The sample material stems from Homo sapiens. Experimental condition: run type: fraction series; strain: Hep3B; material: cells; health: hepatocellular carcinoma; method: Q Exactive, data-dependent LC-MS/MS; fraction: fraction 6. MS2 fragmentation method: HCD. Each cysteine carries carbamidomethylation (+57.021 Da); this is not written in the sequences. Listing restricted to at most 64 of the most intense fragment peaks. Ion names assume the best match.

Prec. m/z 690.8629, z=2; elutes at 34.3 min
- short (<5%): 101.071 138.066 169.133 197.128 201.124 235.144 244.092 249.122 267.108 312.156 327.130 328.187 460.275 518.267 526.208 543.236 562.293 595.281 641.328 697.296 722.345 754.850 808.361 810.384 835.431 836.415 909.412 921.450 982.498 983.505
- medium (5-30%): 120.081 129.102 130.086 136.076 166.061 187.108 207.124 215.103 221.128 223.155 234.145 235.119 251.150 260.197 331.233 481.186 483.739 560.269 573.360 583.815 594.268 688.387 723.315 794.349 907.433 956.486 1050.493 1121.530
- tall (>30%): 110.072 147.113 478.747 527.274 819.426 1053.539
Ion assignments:
147.11	y(1)
260.20	y(2)
331.23	y(3)
460.28	y(4)
573.36	y(5)
688.39	y(6)
819.43	y(7)
956.49	y(8)
478.75	y(8)++
1053.54	y(9)
527.27	y(9)++
583.82	y(10)++
641.33	y(11)++
215.10	b(2)
328.19	b(3)
562.29	b(5)
808.36	b(7)
921.45	b(8)
1050.49	b(9)
1121.53	b(10)
129.10	y(1)-H2O
130.09	y(1)-NH3
518.27	y(9)-H2O++
187.11	a(2)
207.12	internal PH-CO
235.12	internal PH
481.19	internal PHMD
594.27	internal PHMDI
723.32	internal PHMDIE
110.07	imm H
Candidate sequences:
#1 VDIPHMDIEALK | 99%
PTMs: none
Chemical formula: C61H101N15O19S
Theoretical neutral mass: 1379.7119 Da
From protein: Large ribosomal subunit protein uL1 (RPL10A, P62906)
Residues: 80-91
Species: Homo sapiens
Observed mass: 1379.711 Da